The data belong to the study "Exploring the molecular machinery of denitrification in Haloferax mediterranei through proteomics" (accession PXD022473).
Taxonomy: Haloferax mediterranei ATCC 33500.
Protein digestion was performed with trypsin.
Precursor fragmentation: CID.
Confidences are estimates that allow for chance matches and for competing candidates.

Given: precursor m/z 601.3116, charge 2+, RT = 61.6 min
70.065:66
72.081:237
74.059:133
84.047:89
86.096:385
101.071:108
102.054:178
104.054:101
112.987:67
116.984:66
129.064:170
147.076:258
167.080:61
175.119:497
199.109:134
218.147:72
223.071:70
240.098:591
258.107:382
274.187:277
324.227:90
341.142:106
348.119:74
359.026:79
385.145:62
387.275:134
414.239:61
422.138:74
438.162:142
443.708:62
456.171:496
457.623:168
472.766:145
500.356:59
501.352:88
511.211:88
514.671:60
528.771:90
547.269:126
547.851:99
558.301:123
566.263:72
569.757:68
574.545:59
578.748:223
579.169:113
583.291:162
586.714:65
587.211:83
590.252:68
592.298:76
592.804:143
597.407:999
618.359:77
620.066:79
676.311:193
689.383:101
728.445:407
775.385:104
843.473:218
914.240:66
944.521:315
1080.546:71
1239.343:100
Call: EQTDMPLLVR
Reliability: 0.90
Share of listed intensity explained: 61%
Bonds covered: 8 of 9
Source protein: Respiratory nitrate reductase subunit alpha (narG, I3R9M9)
Residues: 353-362
Protein's organism: Haloferax mediterranei
Fragment assignments: 70.065: P immonium, 72.081: V immonium, 74.059: T immonium, 86.096: L/I immonium, 101.071: Q immonium, 102.054: a1, 104.054: M immonium, 175.119: y1, 240.098: b2-18, 258.107: b2, 274.187: y2, 324.227: int. PLL, 341.142: b3-18, 348.119: int. TDM, 387.275: y3, 456.171: b4-18, 472.766: y8^2, 500.356: y4, 587.211: b5-18, 592.804: parent-17^2, 597.407: y5, 728.445: y6, 843.473: y7, 944.521: y8